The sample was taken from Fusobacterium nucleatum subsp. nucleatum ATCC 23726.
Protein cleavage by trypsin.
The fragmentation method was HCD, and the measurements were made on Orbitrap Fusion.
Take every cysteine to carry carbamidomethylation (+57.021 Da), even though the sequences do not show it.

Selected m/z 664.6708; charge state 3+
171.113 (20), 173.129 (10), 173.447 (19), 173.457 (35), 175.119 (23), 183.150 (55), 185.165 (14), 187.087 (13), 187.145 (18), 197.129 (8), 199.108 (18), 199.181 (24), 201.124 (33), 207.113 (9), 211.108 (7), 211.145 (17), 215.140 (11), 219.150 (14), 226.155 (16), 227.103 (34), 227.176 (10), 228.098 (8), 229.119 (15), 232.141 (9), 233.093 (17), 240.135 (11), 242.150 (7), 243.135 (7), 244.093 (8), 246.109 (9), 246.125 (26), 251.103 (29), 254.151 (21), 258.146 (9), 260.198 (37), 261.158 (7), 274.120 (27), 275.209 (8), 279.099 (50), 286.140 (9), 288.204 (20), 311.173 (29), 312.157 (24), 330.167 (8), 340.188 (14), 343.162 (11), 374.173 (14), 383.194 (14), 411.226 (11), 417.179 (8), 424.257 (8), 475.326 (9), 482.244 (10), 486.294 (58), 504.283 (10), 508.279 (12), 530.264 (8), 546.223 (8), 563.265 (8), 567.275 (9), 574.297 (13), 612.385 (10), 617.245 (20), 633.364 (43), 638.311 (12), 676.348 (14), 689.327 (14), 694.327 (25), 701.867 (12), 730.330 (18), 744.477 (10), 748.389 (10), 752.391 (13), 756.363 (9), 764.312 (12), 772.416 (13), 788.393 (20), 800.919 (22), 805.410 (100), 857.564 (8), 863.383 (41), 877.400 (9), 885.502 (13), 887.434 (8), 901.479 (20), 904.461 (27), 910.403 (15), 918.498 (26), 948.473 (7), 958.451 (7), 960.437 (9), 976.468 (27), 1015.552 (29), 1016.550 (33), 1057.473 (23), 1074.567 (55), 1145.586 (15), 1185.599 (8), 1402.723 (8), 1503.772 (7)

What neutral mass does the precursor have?
Take the m/z, subtract 1.00728, multiply what remains by 3, and you get 1990.991 Da.

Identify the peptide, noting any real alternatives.
YDLPTGSLEMLCHSLKK - 0.99

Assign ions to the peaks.
a2 = 251.103, y2 = 275.209, b2 = 279.099, b3-H2O = 374.173, y4 = 475.326, y5 = 612.385, y12++ = 701.867, y13++ = 752.391, y6 = 772.416, y14++ = 800.919, y7 = 885.502, a9 = 948.473, b9-H2O = 958.451, b9 = 976.468, y8 = 1016.550, y9 = 1145.586, y12 = 1402.723, y13 = 1503.772
Another precursor seems to contribute: VFKEDEDLPIGDFPEIK (3+), giving y2 = 260.198, y4 = 486.294, b4 = 504.283, y5 = 633.364, y6 = 748.389, y7 = 805.410, b7 = 863.383, y8 = 918.498, y9 = 1015.552